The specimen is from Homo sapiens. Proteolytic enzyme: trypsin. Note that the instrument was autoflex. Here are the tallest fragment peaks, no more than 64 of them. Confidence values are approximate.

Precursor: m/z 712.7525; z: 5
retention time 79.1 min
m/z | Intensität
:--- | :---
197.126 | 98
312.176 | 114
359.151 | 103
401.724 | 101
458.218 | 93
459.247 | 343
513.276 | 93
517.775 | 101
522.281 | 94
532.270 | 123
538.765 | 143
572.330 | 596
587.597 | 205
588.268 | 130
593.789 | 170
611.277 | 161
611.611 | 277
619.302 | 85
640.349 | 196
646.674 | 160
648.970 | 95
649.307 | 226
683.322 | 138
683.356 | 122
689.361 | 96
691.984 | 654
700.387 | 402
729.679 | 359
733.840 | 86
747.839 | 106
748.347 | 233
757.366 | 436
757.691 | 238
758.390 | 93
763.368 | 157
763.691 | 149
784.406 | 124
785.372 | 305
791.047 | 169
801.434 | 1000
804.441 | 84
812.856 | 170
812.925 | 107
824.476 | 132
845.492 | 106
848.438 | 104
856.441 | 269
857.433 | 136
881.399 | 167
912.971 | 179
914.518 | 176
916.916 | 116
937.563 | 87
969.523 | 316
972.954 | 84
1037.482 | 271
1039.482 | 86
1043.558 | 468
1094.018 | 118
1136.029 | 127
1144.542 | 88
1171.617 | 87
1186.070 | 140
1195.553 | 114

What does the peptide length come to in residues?
Residues: 30.

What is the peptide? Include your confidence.
HLNRPTLDDSSEEEHAIEITTQEITQLFHR
Reliability: confident, 99%

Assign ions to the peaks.
y2+ (312.176); y3+ (459.247); y8-H2O++ (513.276); y8++ (522.281); y4+ (572.330); b15+++ (587.597); b16+++ (611.277); b16+++ isotope (611.611); b17+++ (648.970); b12++ (683.322); y5-NH3+ (683.356); y17+++ (689.361); b18+++ (691.984); y5+ (700.387); b19+++ (729.679); b13++ (747.839); b20+++ (763.368); y6-NH3+ (784.406); y6+ (801.434); y7+ (914.518); b17++ (972.954); b18++ (1037.482); y8+ (1043.558); b19++ (1094.018); b20-NH3++ (1136.029); b20++ (1144.542); y9+ (1171.617); b21-H2O++ (1186.070)

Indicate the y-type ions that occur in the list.
y2, y3, y4, y5, y6, y7, y8, y9 and y17.

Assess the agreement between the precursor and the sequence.
The error is -2.2 ppm, given a calculated m/z of 712.7541.

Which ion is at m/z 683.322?
Peak at m/z 683.322, assigned b12++: the first 12 residues (HLNRPTLDDSSE), charge 2+.

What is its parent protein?
Syntaxin-16 (STX16, O14662), residues 106 to 135.